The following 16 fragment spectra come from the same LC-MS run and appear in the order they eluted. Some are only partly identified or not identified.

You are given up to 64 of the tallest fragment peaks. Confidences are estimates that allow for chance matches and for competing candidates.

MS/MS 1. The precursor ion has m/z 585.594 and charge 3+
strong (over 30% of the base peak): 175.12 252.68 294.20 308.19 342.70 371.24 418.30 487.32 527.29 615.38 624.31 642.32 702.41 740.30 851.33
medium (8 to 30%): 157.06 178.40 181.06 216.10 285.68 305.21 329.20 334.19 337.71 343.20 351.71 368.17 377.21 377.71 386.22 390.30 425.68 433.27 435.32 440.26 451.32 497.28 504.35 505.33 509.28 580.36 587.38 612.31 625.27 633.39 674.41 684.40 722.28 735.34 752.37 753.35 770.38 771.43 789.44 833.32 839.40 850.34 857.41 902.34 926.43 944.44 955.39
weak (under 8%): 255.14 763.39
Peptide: (+304.21)-LSQS(+79.97)SQDSS(+79.97)PVR
Chance of being right: 0.75
Alternatives: (+304.21)-LS(+79.97)QSSQDSS(+79.97)PVR (prob. 0.20)
The fragments leave the site open.
Peak annotations (first sequence):
  175.12 y1
  216.10 internal SQ
  305.21 intact tag
  371.24 y3
  390.30 a1
  418.30 b1
  425.68 y7-H2O++
  440.26 y4-H3PO4
  487.32 b2-H2O
  505.33 b2
  527.29 y5-H3PO4
  615.38 b3-H2O
  625.27 y5
  633.39 b3
  642.32 y6-H3PO4
  702.41 b4-H3PO4
  722.28 y6-H2O
  740.30 y6
  770.38 y7-H3PO4
  789.44 b5-H3PO4
  850.34 y7-H2O
  851.33 y7-NH3
  857.41 y8-H3PO4
  955.39 y8

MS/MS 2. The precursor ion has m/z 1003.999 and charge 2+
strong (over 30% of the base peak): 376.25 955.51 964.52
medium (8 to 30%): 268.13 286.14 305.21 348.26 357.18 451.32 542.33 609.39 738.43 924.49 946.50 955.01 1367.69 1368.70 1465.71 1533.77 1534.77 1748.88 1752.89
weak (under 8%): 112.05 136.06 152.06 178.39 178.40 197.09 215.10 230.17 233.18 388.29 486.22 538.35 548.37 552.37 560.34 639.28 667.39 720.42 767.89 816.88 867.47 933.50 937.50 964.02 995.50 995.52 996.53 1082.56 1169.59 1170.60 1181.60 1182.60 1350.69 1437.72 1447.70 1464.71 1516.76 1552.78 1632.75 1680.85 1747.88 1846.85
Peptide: (+304.21)-APS(+79.97)PTSSAGEEGTK(+304.21)
Chance of being right: 0.98
Calculated monoisotopic mass: 2005.9855 Da
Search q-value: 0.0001
Peak annotations:
  268.13 internal PTS-H2O
  286.14 internal PTS
  305.21 intact tag
  348.26 a1
  376.25 b1
  451.32 y1
  542.33 b3-H3PO4
  552.37 y2
  609.39 y3
  720.42 y4-H2O
  738.43 y4
  867.47 y5
  924.49 y6
  955.01 prec-H3PO4++
  995.52 y7
  996.53 y7 iso1
  1082.56 y8
  1169.59 y9
  1170.60 y9 iso1
  1367.69 y11
  1368.70 y11 iso1
  1533.77 y13-H3PO4

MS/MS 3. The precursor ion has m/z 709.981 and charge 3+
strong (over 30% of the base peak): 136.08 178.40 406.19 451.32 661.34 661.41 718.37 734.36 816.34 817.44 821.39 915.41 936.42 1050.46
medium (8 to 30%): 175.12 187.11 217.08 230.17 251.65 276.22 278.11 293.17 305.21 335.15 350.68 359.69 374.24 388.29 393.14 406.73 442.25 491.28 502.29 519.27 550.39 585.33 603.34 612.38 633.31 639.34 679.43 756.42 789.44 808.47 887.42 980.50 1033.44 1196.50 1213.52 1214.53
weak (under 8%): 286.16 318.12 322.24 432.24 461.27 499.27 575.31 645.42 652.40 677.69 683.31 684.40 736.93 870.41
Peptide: (+304.21)-S(+79.97)QTDVYNDSTNLAC(+57.02)R
Chance of being right: 0.99
Calculated monoisotopic mass: 2126.9265 Da
Peak annotations:
  136.08 immonium Y
  175.12 y1
  217.08 internal TD
  278.11 internal YN
  305.21 intact tag
  318.12 y2-NH3
  335.15 y2
  393.14 internal YND
  406.19 y3
  502.29 b2-H3PO4
  519.27 y4
  603.34 b3-H3PO4
  633.31 y5
  683.31 b3-H2O
  718.37 b4-H3PO4
  734.36 y6
  816.34 b4
  817.44 b5-H3PO4
  821.39 y7
  887.42 a5
  915.41 b5
  936.42 y8
  980.50 b6-H3PO4
  1033.44 y9-NH3
  1050.46 y9
  1196.50 y10-NH3
  1213.52 y10
  1214.53 y10 iso1

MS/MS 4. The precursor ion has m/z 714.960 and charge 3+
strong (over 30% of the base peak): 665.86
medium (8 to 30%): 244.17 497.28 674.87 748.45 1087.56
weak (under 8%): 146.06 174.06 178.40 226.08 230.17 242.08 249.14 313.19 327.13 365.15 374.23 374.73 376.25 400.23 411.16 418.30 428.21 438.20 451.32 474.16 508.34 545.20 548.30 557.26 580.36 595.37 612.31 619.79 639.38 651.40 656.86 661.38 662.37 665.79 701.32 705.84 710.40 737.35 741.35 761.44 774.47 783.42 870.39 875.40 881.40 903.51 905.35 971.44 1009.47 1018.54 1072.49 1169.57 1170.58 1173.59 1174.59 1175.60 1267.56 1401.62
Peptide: (+42.01)-MENGAVYS(+79.97)PTTEEDPGPAR
Chance of being right: 0.99
Calculated monoisotopic mass: 2141.8613 Da
Peak annotations:
  146.06 a1
  174.06 b1
  249.14 y5++
  400.23 y4
  474.16 b4
  497.28 y5
  545.20 b5
  612.31 y6
  619.79 y12-H3PO4++
  701.32 y13-H3PO4++
  741.35 y7
  870.39 y8
  971.44 y9
  1072.49 y10
  1401.62 y13-H3PO4

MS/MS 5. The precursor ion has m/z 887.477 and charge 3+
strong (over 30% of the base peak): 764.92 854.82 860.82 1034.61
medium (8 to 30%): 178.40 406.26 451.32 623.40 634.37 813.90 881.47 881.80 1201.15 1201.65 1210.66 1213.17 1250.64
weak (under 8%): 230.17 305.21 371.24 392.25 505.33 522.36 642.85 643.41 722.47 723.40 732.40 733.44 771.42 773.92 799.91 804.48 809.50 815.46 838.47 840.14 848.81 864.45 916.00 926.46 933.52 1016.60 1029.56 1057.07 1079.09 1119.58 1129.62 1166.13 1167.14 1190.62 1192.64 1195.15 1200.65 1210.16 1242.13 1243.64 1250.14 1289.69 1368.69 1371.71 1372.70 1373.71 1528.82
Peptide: (+304.21)-TVEVAEGEAVRT(+79.97)PQSVTAK(+304.21)
Chance of being right: 0.99
Calculated monoisotopic mass: 2659.4079 Da
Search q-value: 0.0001
Peak annotations:
  305.21 intact tag
  406.26 b1
  451.32 y1
  505.33 b2
  522.36 y2
  623.40 y3
  634.37 b3
  722.47 y4
  723.40 b11++
  733.44 b4
  764.92 b12-H3PO4++
  771.42 y11++
  804.48 b5
  809.50 y5
  813.90 b12++
  815.46 y13-H3PO4++
  854.82 prec-H3PO4+++
  864.45 y13++
  881.47 prec-H2O+++
  881.80 prec-NH3+++
  926.46 b14++
  933.52 b6
  1016.60 y7-H2O
  1029.56 y17-H3PO4++
  1034.61 y7
  1079.09 y18-H3PO4++
  1119.58 b8
  1190.62 b9
  1289.69 b10
  1528.82 b12-H3PO4

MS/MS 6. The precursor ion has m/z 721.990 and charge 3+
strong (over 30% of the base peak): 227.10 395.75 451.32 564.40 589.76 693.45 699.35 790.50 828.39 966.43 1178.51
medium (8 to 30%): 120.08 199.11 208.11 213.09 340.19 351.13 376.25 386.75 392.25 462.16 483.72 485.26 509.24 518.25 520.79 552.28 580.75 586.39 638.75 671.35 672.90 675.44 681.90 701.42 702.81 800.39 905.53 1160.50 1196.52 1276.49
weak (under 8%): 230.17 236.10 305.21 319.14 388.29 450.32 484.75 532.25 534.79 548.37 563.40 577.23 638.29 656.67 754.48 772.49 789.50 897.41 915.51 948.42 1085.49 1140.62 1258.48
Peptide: (+304.21)-SC(+57.02)FES(+79.97)S(+79.97)PDPELK(+304.21)
Chance of being right: 0.99
Calculated monoisotopic mass: 2162.9494 Da
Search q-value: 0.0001
Peak annotations:
  120.08 immonium F
  199.11 internal PE-CO
  213.09 internal PD
  227.10 internal PE
  305.21 intact tag
  340.19 internal PEL
  386.75 y4-H2O++
  392.25 b1
  395.75 y4++
  451.32 y1
  552.28 b2
  564.40 y2
  671.35 a3
  675.44 y3-H2O
  693.45 y3
  699.35 b3
  772.49 y4-H2O
  790.50 y4
  800.39 a4
  828.39 b4
  897.41 b5-H3PO4
  905.53 y5
  1276.49 b8-H3PO4

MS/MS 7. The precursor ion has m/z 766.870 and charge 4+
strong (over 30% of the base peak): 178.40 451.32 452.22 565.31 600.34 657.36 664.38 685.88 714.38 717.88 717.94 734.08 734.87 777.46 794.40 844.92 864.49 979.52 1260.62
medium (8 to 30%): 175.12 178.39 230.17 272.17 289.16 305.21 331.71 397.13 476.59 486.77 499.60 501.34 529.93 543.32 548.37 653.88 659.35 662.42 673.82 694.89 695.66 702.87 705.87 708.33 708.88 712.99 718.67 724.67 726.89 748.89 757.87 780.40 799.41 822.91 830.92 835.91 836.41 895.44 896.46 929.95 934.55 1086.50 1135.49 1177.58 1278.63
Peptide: (+304.21)-ERPTPSLNNNC(+57.02)TTS(+79.97)EDSLVLYNR
Chance of being right: 0.90
Calculated monoisotopic mass: 3063.4293 Da
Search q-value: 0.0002
Peak annotations:
  175.12 y1
  289.16 y2
  305.21 intact tag
  452.22 y3
  486.77 b6++
  543.32 b7++
  565.31 y4
  600.34 b8++
  657.36 b9++
  664.38 y5
  705.87 b10-NH3++
  714.38 b10++
  777.46 y6
  794.40 b11++
  835.91 b12-H2O++
  836.41 b12-NH3++
  844.92 b12++
  864.49 y7
  895.44 b13++
  929.95 b14-H3PO4++
  979.52 y8
  1135.49 b17-H2O++
  1177.58 y10-H3PO4
  1278.63 y11-H3PO4

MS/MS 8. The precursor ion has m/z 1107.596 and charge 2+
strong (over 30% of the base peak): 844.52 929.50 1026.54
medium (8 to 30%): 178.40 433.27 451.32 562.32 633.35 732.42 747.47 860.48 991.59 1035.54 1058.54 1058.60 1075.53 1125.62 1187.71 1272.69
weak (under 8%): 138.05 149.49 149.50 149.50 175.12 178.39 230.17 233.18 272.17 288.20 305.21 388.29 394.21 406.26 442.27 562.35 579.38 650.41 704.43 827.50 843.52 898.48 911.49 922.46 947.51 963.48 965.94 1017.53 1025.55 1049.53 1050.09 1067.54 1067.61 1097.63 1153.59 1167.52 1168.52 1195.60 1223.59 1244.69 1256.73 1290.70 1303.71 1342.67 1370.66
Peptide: (+304.21)-QEAVQS(+79.97)PVFPPAQK(+304.21)
Chance of being right: 0.99
Calculated monoisotopic mass: 2213.1743 Da
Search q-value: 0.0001
Peak annotations:
  305.21 intact tag
  394.21 internal PPAQ
  433.27 b1
  451.32 y1
  562.32 b2
  562.35 y2-NH3
  579.38 y2
  633.35 b3
  650.41 y3
  704.43 a4
  732.42 b4
  747.47 y4
  827.50 y5-NH3
  844.52 y5
  860.48 b5
  929.50 b6-H3PO4
  991.59 y6
  1058.60 prec-H3PO4++
  1125.62 b8-H3PO4
  1187.71 y8
  1195.60 a8
  1223.59 b8
  1256.73 y9-H3PO4
  1272.69 b9-H3PO4
  1342.67 a9
  1370.66 b9

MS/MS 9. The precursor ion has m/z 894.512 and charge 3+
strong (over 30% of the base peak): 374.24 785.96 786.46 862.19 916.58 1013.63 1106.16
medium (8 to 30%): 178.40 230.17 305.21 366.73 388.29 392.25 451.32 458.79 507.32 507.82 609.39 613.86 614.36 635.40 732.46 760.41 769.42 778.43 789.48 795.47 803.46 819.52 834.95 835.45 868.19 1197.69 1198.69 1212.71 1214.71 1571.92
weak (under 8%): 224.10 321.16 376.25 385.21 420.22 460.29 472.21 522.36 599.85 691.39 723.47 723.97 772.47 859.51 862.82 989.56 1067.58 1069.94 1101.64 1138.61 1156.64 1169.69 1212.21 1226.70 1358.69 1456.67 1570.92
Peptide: (+304.21)-S(+79.97)PPGAAASAAAK(+304.21)PPPLSAK(+304.21)
Chance of being right: 0.98
Calculated monoisotopic mass: 2680.5135 Da
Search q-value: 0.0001
Peak annotations:
  305.21 intact tag
  451.32 y1
  458.79 y6++
  472.21 b1
  507.32 y7++
  507.82 y7++ iso1
  522.36 y2
  609.39 y3
  723.47 y8++
  723.97 y8++ iso1
  785.96 b12-H3PO4++
  786.46 b12-H3PO4++ iso1
  819.52 y5
  834.95 b12++
  835.45 b12++ iso1
  916.58 y6
  1013.63 y7
  1067.58 b10-H3PO4
  1138.61 b11-H3PO4
  1570.92 b12-H3PO4
  1571.92 b12-H3PO4 iso1

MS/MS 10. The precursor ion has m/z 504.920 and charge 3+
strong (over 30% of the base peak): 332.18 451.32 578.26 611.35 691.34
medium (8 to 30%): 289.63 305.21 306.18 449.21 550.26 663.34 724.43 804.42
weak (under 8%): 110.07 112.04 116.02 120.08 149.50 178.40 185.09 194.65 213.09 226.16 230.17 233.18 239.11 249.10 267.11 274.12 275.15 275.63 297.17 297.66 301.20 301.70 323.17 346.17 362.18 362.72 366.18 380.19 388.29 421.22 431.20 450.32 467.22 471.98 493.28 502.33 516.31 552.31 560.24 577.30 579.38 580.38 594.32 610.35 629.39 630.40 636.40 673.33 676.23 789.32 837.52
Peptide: (+42.01)-S(+79.97)TVHEILC(+57.02)K(+304.21)
Chance of being right: 0.90
Alternatives: (+42.01)-ST(+79.97)VHEILC(+57.02)K(+304.21) (prob. 0.10)
The fragments leave the site open.
Calculated monoisotopic mass: 1511.7380 Da
Peak annotations (first sequence):
  110.07 immonium H
  213.09 b2-H3PO4
  226.16 y1++
  239.11 internal HE-CO
  249.10 internal HE-H2O
  267.11 internal HE
  274.12 internal LC(+57.02)
  289.63 b5-H3PO4++
  297.66 y2-NH3++
  305.21 intact tag
  306.18 y2++
  346.17 b6-H3PO4++
  362.18 internal HEI-H2O
  362.72 y3++
  366.18 internal VHE
  380.19 internal HEI
  449.21 b4-H3PO4
  451.32 y1
  467.22 internal TVHE
  493.28 internal HEIL
  552.31 y6++
  578.26 b5-H3PO4
  594.32 y2-NH3
  611.35 y2
  676.23 b5
  691.34 b6-H3PO4
  724.43 y3
  789.32 b6
  804.42 b7-H3PO4
  837.52 y4

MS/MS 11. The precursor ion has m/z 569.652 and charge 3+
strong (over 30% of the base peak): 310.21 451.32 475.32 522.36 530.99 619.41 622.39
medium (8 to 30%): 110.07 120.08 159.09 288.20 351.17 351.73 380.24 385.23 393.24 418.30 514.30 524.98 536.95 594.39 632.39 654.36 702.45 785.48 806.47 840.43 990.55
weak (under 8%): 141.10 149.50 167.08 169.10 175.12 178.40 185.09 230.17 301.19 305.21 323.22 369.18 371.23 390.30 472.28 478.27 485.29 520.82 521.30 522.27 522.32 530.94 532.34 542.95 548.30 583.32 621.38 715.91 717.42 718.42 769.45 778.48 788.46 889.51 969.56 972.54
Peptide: (+304.21)-IGFPSTT(+79.97)PAK(+304.21)
Chance of being right: 0.95
Calculated monoisotopic mass: 1705.9301 Da
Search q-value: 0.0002
Peak annotations:
  120.08 immonium F
  141.10 internal PA-CO
  167.08 internal PS-H2O
  169.10 internal PA
  185.09 internal PS
  305.21 intact tag
  310.21 y3++
  351.73 y4-H3PO4++
  390.30 a1
  418.30 b1
  451.32 y1
  475.32 b2
  522.36 y2
  594.39 a3
  619.41 y3
  622.39 b3
  702.45 y4-H3PO4
  778.48 a5
  788.46 b5-H2O
  806.47 b5
  889.51 b6-H2O
  990.55 b7-H3PO4

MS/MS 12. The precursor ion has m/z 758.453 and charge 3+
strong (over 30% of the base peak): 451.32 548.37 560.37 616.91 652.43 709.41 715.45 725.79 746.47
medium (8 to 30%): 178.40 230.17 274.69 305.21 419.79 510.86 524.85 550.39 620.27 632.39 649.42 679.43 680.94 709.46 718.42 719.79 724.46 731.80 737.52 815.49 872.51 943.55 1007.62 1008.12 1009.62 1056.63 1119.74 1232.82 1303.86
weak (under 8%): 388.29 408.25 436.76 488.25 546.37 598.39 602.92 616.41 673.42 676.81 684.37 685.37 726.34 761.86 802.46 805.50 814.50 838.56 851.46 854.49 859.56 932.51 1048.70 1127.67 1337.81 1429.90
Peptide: (+304.21)-K(+304.21)TPLALAGS(+79.97)PTPK(+304.21)
Chance of being right: 0.99
Calculated monoisotopic mass: 2272.3378 Da
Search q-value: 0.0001
Peak annotations:
  274.69 y2++
  305.21 intact tag
  408.25 y5-H3PO4++
  419.79 b2++
  436.76 y6-H3PO4++
  451.32 y1
  524.85 b4++
  548.37 y2
  560.37 b5++
  616.91 b6++
  632.39 y3-NH3
  649.42 y3
  652.43 b7++
  680.94 b8++
  715.45 b9-H3PO4++
  725.79 prec-H3PO4+++
  737.52 b1
  746.47 y4
  814.50 b11-H3PO4++
  815.49 y5-H3PO4
  838.56 b2
  854.49 b11-H2O++
  872.51 y6-H3PO4
  943.55 y7-H3PO4
  1048.70 b4
  1056.63 y8-H3PO4
  1119.74 b5
  1127.67 y9-H3PO4
  1232.82 b6
  1303.86 b7
  1337.81 y11-H3PO4
  1429.90 b9-H3PO4

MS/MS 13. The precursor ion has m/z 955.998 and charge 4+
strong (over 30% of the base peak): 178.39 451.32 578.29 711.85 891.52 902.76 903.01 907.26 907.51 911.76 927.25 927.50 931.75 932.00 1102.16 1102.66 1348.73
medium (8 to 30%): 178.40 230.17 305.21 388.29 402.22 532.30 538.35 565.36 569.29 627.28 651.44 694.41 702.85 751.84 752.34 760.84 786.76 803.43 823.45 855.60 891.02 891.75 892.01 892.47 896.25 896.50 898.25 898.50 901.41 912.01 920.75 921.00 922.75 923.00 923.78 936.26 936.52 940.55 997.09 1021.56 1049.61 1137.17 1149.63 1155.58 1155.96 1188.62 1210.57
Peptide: (+304.21)-RTGS(+79.97)DHTNPTS(+79.97)PLLVK(+304.21)PSDLLEENK(+304.21)
Chance of being right: 0.65
Alternatives: (+304.21)-RT(+79.97)GSDHTNPTS(+79.97)PLLVK(+304.21)PSDLLEENK(+304.21) (prob. 0.30)
The fragments leave the site open.
Peak annotations (first sequence):
  305.21 intact tag
  402.22 b5-H3PO4++
  451.32 y1
  565.36 y2
  578.29 b8-H3PO4++
  627.28 b8++
  694.41 y3
  760.84 b11-H3PO4++
  803.43 b5-H3PO4
  823.45 y4
  855.60 internal PLLVK(+304.21)
  891.02 y10++
  891.52 y10++ iso1
  901.41 b5
  936.52 y5
  940.55 y11++
  997.09 y12++
  1049.61 y6
  1102.16 y14++
  1102.66 y14++ iso1
  1155.58 b8-H3PO4
  1348.73 y9

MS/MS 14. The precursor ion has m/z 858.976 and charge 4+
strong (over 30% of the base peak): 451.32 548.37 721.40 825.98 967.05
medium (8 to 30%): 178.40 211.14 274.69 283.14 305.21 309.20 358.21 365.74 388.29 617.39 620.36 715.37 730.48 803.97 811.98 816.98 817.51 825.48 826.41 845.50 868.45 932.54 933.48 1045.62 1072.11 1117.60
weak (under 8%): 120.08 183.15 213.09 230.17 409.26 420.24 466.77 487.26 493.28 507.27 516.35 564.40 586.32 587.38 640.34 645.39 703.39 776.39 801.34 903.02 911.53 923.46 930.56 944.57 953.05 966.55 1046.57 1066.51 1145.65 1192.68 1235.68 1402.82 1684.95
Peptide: (+304.21)-DSITPDIATK(+304.21)PGQPLFLDSIS(+79.97)PK(+304.21)
Chance of being right: 0.99
Calculated monoisotopic mass: 3431.8775 Da
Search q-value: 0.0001
Peak annotations:
  120.08 immonium F
  183.15 internal PL-CO
  211.14 internal PL
  213.09 internal PD
  274.69 y2++
  283.14 internal PGQ
  305.21 intact tag
  309.20 y3-H3PO4++
  358.21 internal PLF
  365.74 y4-H3PO4++
  409.26 y5-H3PO4++
  420.24 b1
  451.32 y1
  466.77 y6-H3PO4++
  493.28 internal PGQPL
  507.27 b2
  548.37 y2
  586.32 internal PLFLD
  587.38 internal K(+304.21)PG
  617.39 y3-H3PO4
  620.36 b3
  640.34 internal PGQPLF
  703.39 b4-H2O
  715.37 y3
  721.40 b4
  730.48 y4-H3PO4
  816.98 b10-H2O++
  817.51 y5-H3PO4
  825.98 b10++
  903.02 b12++
  930.56 internal PDIATK(+304.21)
  932.54 y6-H3PO4
  933.48 b6
  967.05 b13++
  1045.62 y7-H3PO4
  1046.57 b7
  1072.11 b15++
  1117.60 b8
  1145.65 b16++
  1192.68 y8-H3PO4
  1402.82 y10-H3PO4
  1684.95 y13-H3PO4

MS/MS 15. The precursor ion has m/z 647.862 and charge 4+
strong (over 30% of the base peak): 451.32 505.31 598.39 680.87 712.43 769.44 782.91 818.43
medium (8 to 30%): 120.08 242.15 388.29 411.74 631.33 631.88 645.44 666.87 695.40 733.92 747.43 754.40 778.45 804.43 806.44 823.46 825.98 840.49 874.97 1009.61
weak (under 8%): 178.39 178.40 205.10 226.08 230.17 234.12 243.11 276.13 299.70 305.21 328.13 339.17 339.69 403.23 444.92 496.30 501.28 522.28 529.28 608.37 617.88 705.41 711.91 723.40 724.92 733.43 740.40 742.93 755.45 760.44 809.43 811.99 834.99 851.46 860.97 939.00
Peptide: (+304.21)-ALRPPTS(+79.97)PGVFGALQNFK(+304.21)
Chance of being right: 0.90
Alternatives: (+304.21)-ALRPPT(+79.97)SPGVFGALQNFK(+304.21) (prob. 0.10)
The fragments leave the site open.
Calculated monoisotopic mass: 2587.4173 Da
Peak annotations (first sequence):
  120.08 immonium F
  205.10 internal FG
  242.15 internal LQ
  243.11 internal QN
  276.13 internal FGA
  299.70 y2++
  305.21 intact tag
  451.32 y1
  505.31 b7-H3PO4++
  529.28 internal PGVFGA
  598.39 y2
  631.33 b9++
  631.88 b10-H3PO4++
  645.44 b3
  680.87 b10++
  695.40 y3-NH3
  705.41 b11-H3PO4++
  712.43 y3
  733.92 b12-H3PO4++
  754.40 b11++
  769.44 b13-H3PO4++
  782.91 b12++
  809.43 b13-H2O++
  818.43 b13++
  823.46 y4-NH3
  825.98 b14-H3PO4++
  840.49 y4
  874.97 b14++
  939.00 b15++
  1009.61 b7-H3PO4

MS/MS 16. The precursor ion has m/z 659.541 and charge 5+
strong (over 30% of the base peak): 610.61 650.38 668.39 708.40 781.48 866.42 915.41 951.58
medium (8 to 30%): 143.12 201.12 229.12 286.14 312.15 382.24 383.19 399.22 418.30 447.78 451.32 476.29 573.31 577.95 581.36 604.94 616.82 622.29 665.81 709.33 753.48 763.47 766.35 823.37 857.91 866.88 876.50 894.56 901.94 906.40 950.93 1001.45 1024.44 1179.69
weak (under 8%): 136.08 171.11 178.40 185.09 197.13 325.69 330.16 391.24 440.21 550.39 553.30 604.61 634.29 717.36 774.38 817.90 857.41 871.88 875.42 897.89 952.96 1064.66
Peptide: (+304.21)-LYSLLGIDLTAPSNNSSPRDS(+79.97)PC(+57.02)K(+304.21)
Chance of being right: 0.98
Calculated monoisotopic mass: 3292.6660 Da
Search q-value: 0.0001
Peak annotations:
  136.08 immonium Y
  143.12 internal LG-CO
  171.11 internal LG
  185.09 internal PS
  201.12 internal SL
  229.12 internal ID
  286.14 internal GID
  312.15 internal DLT-H2O
  330.16 internal DLT
  399.22 internal LGID
  418.30 b1
  451.32 y1
  573.31 y7-H3PO4++
  581.36 b2
  610.61 y13+++
  616.82 y8-H3PO4++
  622.29 y7++
  634.29 y14+++
  650.38 b3-H2O
  665.81 y8++
  668.39 b3
  708.40 y3
  709.33 y9++
  717.36 y10-H3PO4++
  753.48 a4
  763.47 b4-H2O
  766.35 y10++
  774.38 y11-H3PO4++
  781.48 b4
  817.90 y12-H3PO4++
  823.37 y11++
  866.42 y13-H3PO4++
  866.88 y12++
  894.56 b5
  901.94 y14-H3PO4++
  906.40 y13-H2O++
  915.41 y13++
  950.93 y14++
  951.58 b6
  1001.45 y15++
  1064.66 b7
  1179.69 b8

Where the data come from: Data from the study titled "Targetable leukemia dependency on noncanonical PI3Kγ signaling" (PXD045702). The sample was sourced from Homo sapiens. Sample conditions: extract: phosphopeptide enrichment (Fe-NTA). Proteins were subjected to digestion with trypsin. The spectra come from Orbitrap Fusion Lumos, and fragmentation was by HCD.